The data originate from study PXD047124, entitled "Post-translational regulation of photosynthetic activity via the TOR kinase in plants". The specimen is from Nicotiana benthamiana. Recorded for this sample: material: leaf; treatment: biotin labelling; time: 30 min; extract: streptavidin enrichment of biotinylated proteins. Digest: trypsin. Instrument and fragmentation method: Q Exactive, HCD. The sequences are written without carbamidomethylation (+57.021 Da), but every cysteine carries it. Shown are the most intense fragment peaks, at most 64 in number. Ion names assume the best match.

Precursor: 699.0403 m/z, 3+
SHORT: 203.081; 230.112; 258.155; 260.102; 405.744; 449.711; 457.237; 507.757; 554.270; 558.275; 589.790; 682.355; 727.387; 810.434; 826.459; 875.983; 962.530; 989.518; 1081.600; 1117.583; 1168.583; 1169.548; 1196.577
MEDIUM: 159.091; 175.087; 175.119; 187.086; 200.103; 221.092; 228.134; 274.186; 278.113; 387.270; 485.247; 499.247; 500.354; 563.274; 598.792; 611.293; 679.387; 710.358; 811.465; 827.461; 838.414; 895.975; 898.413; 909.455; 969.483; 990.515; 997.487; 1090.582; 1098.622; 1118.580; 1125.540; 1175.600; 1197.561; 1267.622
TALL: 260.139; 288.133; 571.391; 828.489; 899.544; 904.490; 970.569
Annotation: Imm-W (159.091) | y1 (175.119) | internal QA (200.103) | internal VQ (228.134) | a2 (260.139) | y2 (274.186) | b2 (288.133) | y3 (387.270) | y7-H2O(2+) (405.744) | b8(2+) (449.711) | b9(2+) (499.247) | y4 (500.354) | b10-H2O(2+) (554.270) | b5 (558.275) | b10(2+) (563.274) | y5 (571.391) | b11-H2O(2+) (589.790) | b11(2+) (598.792) | y7-NH3 (811.465) | y7 (828.489) | y16(2+) (875.983) | y17-NH3(2+) (895.975) | b8 (898.413) | y17(2+) (904.490) | a9 (969.483) | y9 (970.569) | b9 (997.487) | y10-NH3 (1081.600) | y10 (1098.622) | b10 (1125.540) | a11 (1168.583) | b11 (1196.577) | b12 (1267.622)
Best match: TWGGRPENVQAAQEALLVR
How sure: 99%
Alternatives: n/a
Share of listed intensity explained: 66%
Bonds covered: 13 of 18
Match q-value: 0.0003
Observed mass: 2094.099 Da
Stretches of unproven order: T1-W2, G4-R5, P6-N8, Q13-E14